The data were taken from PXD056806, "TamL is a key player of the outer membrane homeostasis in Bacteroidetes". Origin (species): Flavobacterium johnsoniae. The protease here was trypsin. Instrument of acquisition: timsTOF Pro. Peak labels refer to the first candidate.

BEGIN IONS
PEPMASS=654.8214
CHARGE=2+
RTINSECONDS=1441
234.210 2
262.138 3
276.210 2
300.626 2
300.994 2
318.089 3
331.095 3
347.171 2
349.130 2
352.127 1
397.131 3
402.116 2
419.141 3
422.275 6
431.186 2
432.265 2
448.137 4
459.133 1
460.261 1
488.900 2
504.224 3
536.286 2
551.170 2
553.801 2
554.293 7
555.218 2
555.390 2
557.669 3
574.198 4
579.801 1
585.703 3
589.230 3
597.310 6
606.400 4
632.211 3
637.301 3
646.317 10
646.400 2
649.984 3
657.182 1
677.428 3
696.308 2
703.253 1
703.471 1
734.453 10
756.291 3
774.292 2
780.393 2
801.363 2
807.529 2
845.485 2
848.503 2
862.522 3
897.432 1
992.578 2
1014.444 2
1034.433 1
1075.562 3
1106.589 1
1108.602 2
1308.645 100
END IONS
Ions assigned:
mz,ion
422.275,y3
606.400,y5
677.428,y6
734.453,y7
862.522,y8
1106.589,y10
553.801,y10^2+
597.310,y11^2+
318.089,b3
632.211,b6
703.253,b7
774.292,b8
1034.433,b10
845.485,y8-NH3
756.291,b8-H2O
646.317,precursor-NH3^2+
1308.645,precursor
Peptide: DSDEQGAAIFKK
Posterior probability: 0.99
Alternative assignments: none in contention
Chemical formula: C56H89N15O21; Theoretical neutral mass: 1307.6357 Da; Matched intensity: 62%; Bond coverage: 10 of 11; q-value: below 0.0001; Source protein: Amino acid/amide ABC transporter substrate-binding protein, HAAT family (SAMN05444388_105126, A0A1M5NUA1); Position in protein: 607-618; Species: Flavobacterium johnsoniae; Measured neutral mass: 1307.628 Da